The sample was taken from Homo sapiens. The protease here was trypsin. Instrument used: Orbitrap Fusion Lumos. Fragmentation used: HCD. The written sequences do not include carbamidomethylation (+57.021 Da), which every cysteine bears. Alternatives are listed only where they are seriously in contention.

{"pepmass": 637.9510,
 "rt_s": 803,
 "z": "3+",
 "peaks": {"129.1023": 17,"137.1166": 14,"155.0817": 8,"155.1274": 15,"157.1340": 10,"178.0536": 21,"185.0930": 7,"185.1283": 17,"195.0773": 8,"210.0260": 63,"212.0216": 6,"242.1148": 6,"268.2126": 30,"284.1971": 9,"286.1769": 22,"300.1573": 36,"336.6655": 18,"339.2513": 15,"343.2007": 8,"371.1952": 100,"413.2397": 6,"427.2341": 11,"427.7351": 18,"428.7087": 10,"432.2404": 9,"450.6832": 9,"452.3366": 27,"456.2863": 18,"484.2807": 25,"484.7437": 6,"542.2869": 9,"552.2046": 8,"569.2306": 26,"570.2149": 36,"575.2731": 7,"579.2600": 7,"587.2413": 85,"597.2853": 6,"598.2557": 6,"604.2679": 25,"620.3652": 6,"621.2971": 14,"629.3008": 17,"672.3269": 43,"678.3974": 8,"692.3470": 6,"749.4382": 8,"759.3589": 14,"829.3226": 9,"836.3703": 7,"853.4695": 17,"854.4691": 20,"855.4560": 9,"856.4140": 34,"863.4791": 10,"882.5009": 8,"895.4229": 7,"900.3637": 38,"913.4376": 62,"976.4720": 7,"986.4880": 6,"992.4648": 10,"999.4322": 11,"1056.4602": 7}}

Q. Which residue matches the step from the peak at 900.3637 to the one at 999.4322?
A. A residue mass of 99.0684, that of valine (V), matches the observed gap of 99.0685.

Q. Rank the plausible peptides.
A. AEHM[+15.9949]ETNAVGPSPSSDTR[+10.0083] (fairly high); AEH[+15.9949]METNAVGPSPSSDTR[+10.0083] (very low)

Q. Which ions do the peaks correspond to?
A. 185.1283: y1; 242.1148: internal GPS; 286.1769: y2; 336.6655: y6++; 428.7087: y8++; 450.6832: b8++; 575.2731: y5; 672.3269: y6; 759.3589: y7; 829.3226: b7; 856.4140: y8; 895.4229: y9-H2O; 900.3637: b8; 913.4376: y9; 999.4322: b9; 1056.4602: b10